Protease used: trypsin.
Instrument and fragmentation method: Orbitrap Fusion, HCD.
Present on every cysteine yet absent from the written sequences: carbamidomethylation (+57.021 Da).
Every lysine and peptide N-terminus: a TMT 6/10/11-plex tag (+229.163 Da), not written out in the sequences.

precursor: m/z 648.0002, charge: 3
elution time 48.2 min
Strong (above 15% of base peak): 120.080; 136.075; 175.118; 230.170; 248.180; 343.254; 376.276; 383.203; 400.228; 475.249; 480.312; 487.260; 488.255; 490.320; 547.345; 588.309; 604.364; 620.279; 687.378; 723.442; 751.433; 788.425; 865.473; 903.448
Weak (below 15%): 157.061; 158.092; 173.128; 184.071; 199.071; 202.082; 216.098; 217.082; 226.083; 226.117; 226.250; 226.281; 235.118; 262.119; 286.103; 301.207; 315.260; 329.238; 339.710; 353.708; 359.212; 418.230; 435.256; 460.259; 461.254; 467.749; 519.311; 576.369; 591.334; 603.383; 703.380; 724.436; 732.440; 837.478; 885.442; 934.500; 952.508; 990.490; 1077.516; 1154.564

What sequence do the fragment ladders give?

The precursor at m/z 648.0002, charge 3+, has a neutral mass of 1940.979 Da.

Reading the y ions from the C-terminus, with water plus a proton (19.018) as the start:
y1 175.118: +156.100 = R
y3 400.228: +225.110 = perhaps P + Q (order unknown)
y4 487.260: +87.032 = S
y5 588.309: +101.049 = T
y6 687.378: +99.069 = V
y7 788.425: +101.047 = T
y8 903.448: +115.023 = D
y9 990.490: +87.042 = S
y10 1077.516: +87.026 = S
MH+ exceeds the last y ion by 864.47, corresponding to an unread stretch

Start at 1.007 (a proton) and follow the b series from the N-terminus:
b1 343.254: +342.247 = L/I with the terminal +229.16
b2 490.320: +147.066 = F
b3 547.345: +57.025 = G
b4 604.364: +57.019 = G
b5 751.433: +147.069 = F
b6 865.473: +114.040 = N
b7 952.508: +87.035 = S
b9 1154.564: +202.056 = perhaps D + S (order unknown)

So far the sequence reads LFGGFNSSDTVTS(225.110 Da)R, with masses in place of the unread parts. Any L could be I.

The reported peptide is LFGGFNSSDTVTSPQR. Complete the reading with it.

The gap of 225.110 is PQ, calculated 225.111.
Its calculated mass is 1940.979 Da, and the precursor gives 1940.979.

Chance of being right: 0.99
Interpreted peaks: 120.08 = immonium F | 604.36 = b4+ | 588.31 = y5+ | 230.17 = intact tag | 751.43 = b5+ | 383.20 = y3-NH3+ | 343.25 = b1+ | 175.12 = y1+ | 723.44 = a5+ | 487.26 = y4+ | 788.43 = y7+ | 865.47 = b6+ | 687.38 = y6+ | 547.35 = b3+ | 400.23 = y3+ | 903.45 = y8+ | 490.32 = b2+ | 990.49 = y9+ | 226.12 = internal PQ | 315.26 = a1+ | 952.51 = b7+ | 1154.56 = b9+ | 262.12 = internal FN | 158.09 = y1-NH3+ | 217.08 = internal DT | 576.37 = a4+ | 837.48 = a6+ | 1077.52 = y10+ | 885.44 = y8-H2O+ | 934.50 = b7-H2O+ | 202.08 = internal NS | 184.07 = internal NS-H2O | 199.07 = internal DT-H2O